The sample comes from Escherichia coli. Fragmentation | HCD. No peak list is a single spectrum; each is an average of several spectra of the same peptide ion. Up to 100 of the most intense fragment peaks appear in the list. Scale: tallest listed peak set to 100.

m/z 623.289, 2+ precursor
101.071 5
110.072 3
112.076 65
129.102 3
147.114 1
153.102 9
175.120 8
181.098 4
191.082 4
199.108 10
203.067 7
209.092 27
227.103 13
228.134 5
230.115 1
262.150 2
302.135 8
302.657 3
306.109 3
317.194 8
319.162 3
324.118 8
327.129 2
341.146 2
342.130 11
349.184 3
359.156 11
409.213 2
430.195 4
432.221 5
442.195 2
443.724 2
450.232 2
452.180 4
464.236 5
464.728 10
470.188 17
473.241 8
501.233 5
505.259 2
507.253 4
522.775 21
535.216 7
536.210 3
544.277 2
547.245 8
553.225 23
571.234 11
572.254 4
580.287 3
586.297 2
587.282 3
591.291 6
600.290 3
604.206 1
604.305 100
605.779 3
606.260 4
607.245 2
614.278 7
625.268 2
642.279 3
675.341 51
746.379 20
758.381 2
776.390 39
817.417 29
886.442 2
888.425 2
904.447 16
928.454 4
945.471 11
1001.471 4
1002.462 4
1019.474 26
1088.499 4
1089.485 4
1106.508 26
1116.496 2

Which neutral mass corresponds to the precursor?
Take the m/z, subtract 1.00728, multiply what remains by 2, and you get 1244.563 Da.

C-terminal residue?
Arginine (R)

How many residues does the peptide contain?
Its length is 12 residues.

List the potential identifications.
(ac)-PSDQTAPGTSSR
Conf.: 0.99

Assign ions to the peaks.
  175.120 y1
  262.150 y2
  349.184 y3
  450.232 y4
  507.253 y5
  604.305 y6
  302.657 y6²⁺
  675.341 y7
  776.390 y8
  904.447 y9
  1019.474 y10
  1106.508 y11
  227.103 b2
  342.130 b3
  470.188 b4
  571.234 b5
  642.279 b6
  432.221 y4-H2O
  586.297 y6-H2O
  587.282 y6-NH3
  758.381 y8-H2O
  886.442 y9-H2O
  443.724 y9-H2O²⁺
  1001.471 y10-H2O
  501.233 y10-H2O²⁺
  1088.499 y11-H2O
  1089.485 y11-NH3
  209.092 b2-H2O
  324.118 b3-H2O
  452.180 b4-H2O
  553.225 b5-H2O
  112.076 a1
  199.108 a2
  442.195 a4
  614.278 prec-H2O²⁺
  203.067 int(SD)
  230.115 int(QT)
  430.195 int(PGTSS)
  101.071 imm Q
  1002.462 y10-H2O iso1